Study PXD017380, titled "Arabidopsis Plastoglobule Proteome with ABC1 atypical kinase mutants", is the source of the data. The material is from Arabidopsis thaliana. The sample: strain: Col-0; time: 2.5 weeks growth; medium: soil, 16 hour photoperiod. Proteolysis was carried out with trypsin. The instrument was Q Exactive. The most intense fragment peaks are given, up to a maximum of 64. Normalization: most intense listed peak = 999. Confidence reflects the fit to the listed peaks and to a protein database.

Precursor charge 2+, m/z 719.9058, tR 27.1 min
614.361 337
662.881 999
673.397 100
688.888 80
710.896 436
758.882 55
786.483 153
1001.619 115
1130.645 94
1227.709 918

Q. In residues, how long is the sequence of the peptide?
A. The peptide is 13 residues long.

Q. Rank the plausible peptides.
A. {"NPPESKLTQLGVR": "near certain"}

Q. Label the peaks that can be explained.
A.
mz,ion
614.361,y_11^2
662.881,y_12^2
673.397,y_6
710.896,precursor-H2O^2
786.483,y_7
1001.619,y_9
1130.645,y_10
1227.709,y_11

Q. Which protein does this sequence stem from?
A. (S)-ureidoglycine aminohydrolase cupin domain-containing protein (AN1_LOCUS17616, A0A654FMZ3), residues 53 to 65 (other genes whose proteins hold it: 3).

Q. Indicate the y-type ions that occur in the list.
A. y6, y7, y9, y10, y11 and y12.

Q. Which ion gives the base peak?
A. m/z 662.881 is assigned as y_12^2, that is, the last 12 residues (PPESKLTQLGVR), charge 2+.